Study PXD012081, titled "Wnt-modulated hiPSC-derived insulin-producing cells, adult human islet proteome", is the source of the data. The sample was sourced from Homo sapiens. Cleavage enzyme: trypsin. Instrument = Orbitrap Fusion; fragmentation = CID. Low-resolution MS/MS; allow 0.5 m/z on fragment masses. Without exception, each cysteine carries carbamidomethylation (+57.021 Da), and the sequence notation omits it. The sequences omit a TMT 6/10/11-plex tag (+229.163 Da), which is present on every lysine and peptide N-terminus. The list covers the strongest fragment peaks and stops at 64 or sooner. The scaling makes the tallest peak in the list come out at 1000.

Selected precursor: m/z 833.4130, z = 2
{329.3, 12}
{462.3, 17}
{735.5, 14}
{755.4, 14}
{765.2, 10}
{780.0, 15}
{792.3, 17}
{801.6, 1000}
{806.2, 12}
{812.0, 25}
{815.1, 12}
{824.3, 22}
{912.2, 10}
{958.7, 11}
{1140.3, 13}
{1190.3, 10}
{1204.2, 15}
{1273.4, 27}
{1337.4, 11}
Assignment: VM[Oxidation]ASMFYEVSTR
How sure: 70%
Not ruled out: VMASM[Oxidation]FYEVSTR [20%]
The fragments leave the site open.
Species: Homo sapiens
Fragment ions (best match):
{329.3, 12} <?>
{462.3, 17} <?>
{735.5, 14} <?>
{755.4, 14} <?>
{765.2, 10} <b_5>
{780.0, 15} <?>
{792.3, 17} <?>
{801.6, 1000} <?>
{806.2, 12} <?>
{812.0, 25} <?>
{815.1, 12} <?>
{824.3, 22} <p-H2O++>
{912.2, 10} <?>
{958.7, 11} <?>
{1140.3, 13} <?>
{1190.3, 10} <?>
{1204.2, 15} <?>
{1273.4, 27} <?>
{1337.4, 11} <?>